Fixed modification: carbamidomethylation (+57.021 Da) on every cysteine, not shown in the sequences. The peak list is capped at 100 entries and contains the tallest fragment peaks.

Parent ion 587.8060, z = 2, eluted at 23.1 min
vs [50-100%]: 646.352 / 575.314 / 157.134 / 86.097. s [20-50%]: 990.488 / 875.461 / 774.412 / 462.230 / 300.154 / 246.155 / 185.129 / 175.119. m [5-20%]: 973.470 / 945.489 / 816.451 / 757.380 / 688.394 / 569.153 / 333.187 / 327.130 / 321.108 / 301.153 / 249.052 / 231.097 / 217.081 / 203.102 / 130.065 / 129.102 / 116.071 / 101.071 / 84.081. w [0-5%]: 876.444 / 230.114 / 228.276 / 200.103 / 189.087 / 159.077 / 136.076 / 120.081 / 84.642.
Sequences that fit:
#1 ALDTQAISEAR (99%)
PTMs: none; Formula: C48H83N15O19; Matched intensity: 76%; Bond coverage: 8 of 10; Protein match: Glycosyltransferase (CCNA_01065, A0A0H3C5G2); Neutral mass: 1173.597 Da
Annotated peaks:
  86.097 imm L/I
  101.071 imm Q
  157.134 a2+
  175.119 y1+
  185.129 b2+
  189.087 DT-CO internal
  200.103 QA internal
  217.081 DT internal
  230.114 TQ internal
  246.155 y2+
  300.154 b3+
  301.153 TQA internal
  462.230 y4+
  575.314 y5+
  646.352 y6+
  757.380 y7-NH3+
  774.412 y7+
  875.461 y8+
  973.470 y9-NH3+
  990.488 y9+

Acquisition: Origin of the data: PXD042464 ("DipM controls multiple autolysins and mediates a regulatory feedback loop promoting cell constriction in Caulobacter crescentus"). This one is from Caulobacter vibrioides. The sample: strain: NA1000 derivative; material: cells; extract: anti-FLAG co-immunoprecipitation after formaldehyde crosslinking. Protein digestion was performed with trypsin. Spectra from Q Exactive Plus, fragmentation method HCD.